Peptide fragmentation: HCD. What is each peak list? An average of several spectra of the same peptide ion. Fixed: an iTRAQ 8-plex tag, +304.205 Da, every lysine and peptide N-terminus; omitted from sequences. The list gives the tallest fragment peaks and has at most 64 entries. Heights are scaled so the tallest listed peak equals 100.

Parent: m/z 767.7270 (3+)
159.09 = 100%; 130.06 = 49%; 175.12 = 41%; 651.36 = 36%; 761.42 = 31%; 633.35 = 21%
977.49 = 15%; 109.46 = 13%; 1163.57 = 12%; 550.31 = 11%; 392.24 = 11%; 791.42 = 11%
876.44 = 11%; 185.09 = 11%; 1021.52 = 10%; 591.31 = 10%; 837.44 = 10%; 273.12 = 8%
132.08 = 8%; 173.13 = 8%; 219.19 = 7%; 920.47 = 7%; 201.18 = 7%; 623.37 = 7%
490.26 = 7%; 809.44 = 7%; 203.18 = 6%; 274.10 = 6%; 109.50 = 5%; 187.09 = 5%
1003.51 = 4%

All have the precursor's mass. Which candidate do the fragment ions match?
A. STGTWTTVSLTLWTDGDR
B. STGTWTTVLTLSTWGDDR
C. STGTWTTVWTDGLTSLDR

Final answer: C, STGTWTTVWTDGLTSLDR. Counting the matched b and y ions gives 7 for A, 7 for B and 11 for C.

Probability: 99%
Peak assignments: 159.09 is imm(W), 175.12 is y1, 273.12 is y2-17, 274.10 is internal TDG, 392.24 is b1, 490.26 is y4, 550.31 is b3, 591.31 is y5, 623.37 is a4, 633.35 is b4-18, 651.36 is b4, 761.42 is y7, 809.44 is a5, 837.44 is b5, 876.44 is y8, 920.47 is b6-18, 977.49 is y9, 1021.52 is b7-18, 1163.57 is y10